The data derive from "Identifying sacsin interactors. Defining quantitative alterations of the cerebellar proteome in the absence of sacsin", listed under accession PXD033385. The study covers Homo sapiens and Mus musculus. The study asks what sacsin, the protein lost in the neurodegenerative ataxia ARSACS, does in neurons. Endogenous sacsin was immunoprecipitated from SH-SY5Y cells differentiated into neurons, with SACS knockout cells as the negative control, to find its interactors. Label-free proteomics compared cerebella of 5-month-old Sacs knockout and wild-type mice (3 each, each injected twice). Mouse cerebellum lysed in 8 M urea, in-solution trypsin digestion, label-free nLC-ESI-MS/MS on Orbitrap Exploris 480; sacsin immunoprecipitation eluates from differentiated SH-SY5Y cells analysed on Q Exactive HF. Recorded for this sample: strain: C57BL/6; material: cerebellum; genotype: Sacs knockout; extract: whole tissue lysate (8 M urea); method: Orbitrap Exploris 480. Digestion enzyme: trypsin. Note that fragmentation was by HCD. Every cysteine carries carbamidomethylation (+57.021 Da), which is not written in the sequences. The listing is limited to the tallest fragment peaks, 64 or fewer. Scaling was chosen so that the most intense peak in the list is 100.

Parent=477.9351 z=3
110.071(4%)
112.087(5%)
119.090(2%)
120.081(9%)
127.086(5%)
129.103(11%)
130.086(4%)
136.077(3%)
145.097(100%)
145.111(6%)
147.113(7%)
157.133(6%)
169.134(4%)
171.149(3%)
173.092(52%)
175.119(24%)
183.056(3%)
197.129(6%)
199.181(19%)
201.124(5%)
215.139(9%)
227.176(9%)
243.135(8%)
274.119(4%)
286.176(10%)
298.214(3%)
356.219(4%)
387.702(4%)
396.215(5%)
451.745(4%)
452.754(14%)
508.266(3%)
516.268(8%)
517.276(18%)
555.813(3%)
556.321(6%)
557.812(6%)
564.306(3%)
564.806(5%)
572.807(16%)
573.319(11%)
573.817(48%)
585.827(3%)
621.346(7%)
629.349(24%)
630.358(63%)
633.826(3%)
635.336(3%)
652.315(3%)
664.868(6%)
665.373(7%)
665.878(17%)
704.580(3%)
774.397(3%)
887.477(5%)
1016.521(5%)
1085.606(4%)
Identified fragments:
- 175.119: y1
- 396.215: y5++
- 452.754: y6++
- 517.276: y7++
- 573.817: y8++
- 630.358: y9++
- 665.878: y10++
- 173.092: b2
- 286.176: b3
- 629.349: b10++
- 556.321: y4-NH3
- 774.397: y5-NH3
- 387.702: y5-NH3++
- 887.477: y6-NH3
- 1016.521: y7-NH3
- 508.266: y7-H2O++
- 564.806: y8-H2O++
- 621.346: y9-H2O++
- 145.097: a2
- 199.181: internal LL-CO
- 215.139: internal LE-CO
- 227.176: internal LL
- 243.135: internal LE
- 298.214: internal ALL
- 356.219: internal LLE
- 112.087: R-NH3 immonium
Match: TALLELW(diox)ELRR
Confidence: 90%
Alternative assignments: -
PTMs: dioxidation on W7 | Formula: C64H106N18O19 | Theoretical neutral mass: 1430.7882 Da | Error: -3.3 ppm | Matched intensity: 74% | Bonds covered: 7 of 10 | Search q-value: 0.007 | Source protein: Spectrin alpha chain, non-erythrocytic 1 (Sptan1, P16546) | Organism: Mus musculus | Neutral mass: 1430.783 Da | Stretches of unproven order: W7-R10